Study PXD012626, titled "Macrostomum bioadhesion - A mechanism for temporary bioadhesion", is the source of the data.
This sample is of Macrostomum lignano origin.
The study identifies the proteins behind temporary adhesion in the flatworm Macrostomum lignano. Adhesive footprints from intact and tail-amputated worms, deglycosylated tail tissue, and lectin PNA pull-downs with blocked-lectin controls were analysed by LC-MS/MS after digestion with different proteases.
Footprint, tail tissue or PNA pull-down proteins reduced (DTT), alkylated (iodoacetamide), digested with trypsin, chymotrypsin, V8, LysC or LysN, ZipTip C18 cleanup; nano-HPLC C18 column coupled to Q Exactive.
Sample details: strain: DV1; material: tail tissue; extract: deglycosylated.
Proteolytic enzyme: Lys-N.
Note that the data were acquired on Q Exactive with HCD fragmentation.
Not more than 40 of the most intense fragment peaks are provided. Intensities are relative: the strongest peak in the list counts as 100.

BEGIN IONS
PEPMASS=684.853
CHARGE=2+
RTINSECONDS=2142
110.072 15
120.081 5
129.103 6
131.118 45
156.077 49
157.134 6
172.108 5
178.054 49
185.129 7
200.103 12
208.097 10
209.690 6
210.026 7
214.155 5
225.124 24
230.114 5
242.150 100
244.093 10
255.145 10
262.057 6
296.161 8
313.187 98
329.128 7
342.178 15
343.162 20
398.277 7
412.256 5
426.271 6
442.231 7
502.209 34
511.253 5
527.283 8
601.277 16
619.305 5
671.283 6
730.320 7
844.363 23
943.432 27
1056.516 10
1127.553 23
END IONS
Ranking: {"IQAIVNEVC(+57.02)SVH": 0.99}
Modifications: carbamidomethylation on C9; Formula: C58H97N17O19S; Calculated mass: 1367.6867 Da; Share of listed intensity explained: 77%; Cleavages seen: 10 of 11; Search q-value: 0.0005; Observed mass: 1367.691 Da; Residues the ladder does not order: I1-Q2
Ions assigned: 110.072 is imm H; 156.077 is y1; 157.134 is int AI-CO; 172.108 is int QA-CO; 185.129 is int AI; 200.103 is int QA; 214.155 is a2; 225.124 is b2-NH3; 242.150 is b2; 244.093 is int NE; 255.145 is y2; 296.161 is b3-NH3; 313.187 is b3; 342.178 is y3; 343.162 is int VNE; 398.277 is a4; 412.256 is int QAIV; 426.271 is b4; 442.231 is int VNEV; 502.209 is y4; 601.277 is y5; 619.305 is y11-H2O 2+; 730.320 is y6; 844.363 is y7; 943.432 is y8; 1056.516 is y9; 1127.553 is y10